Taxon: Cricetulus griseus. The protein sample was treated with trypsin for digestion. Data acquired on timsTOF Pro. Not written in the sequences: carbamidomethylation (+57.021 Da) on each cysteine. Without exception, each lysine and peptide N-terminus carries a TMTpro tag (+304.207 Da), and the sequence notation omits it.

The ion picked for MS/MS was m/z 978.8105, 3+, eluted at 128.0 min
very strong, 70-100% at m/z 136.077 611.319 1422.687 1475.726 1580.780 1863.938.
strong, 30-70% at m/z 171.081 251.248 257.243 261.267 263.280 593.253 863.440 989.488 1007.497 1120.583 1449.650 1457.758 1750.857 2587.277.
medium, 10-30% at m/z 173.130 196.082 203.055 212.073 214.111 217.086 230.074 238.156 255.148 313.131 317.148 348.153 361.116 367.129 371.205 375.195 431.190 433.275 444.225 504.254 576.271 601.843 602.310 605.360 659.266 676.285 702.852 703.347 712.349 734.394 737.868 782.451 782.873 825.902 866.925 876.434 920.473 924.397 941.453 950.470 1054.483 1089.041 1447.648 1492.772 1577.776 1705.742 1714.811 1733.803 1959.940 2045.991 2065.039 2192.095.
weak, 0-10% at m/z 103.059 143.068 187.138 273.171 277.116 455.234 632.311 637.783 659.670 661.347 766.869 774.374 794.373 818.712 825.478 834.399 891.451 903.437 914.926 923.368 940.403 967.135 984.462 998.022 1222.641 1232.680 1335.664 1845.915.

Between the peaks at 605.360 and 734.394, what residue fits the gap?
Delta = 129.034; match: glutamate (E) (residue mass 129.043).

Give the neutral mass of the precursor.
Using (m/z − 1.00728) × 3, the mass is 2933.410 Da.

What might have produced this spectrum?
QTAEESGITNSASSTLLSEYNVTNN
Certainty: 99%
Could also be: none found

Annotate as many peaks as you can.
b16-H2O = 1863.938; imm. Y = 136.077; b12-H2O = 1475.726; b11 = 1422.687; b13 = 1580.780; b8 = 1120.583; b7-H2O = 989.488; b5 = 863.440; b22 = 2587.277; b15-H2O = 1750.857; b7 = 1007.497; b6 = 950.470; b3 = 605.360; b4 = 734.394; b18-NH3 = 2065.039; y2-NH3 = 230.074; y3 = 348.153; b1 = 433.275; y8-NH3 = 923.368; b10 = 1335.664; y8 = 940.403

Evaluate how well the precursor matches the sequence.
From the calculated m/z, 978.8094, an error of +1.2 ppm follows.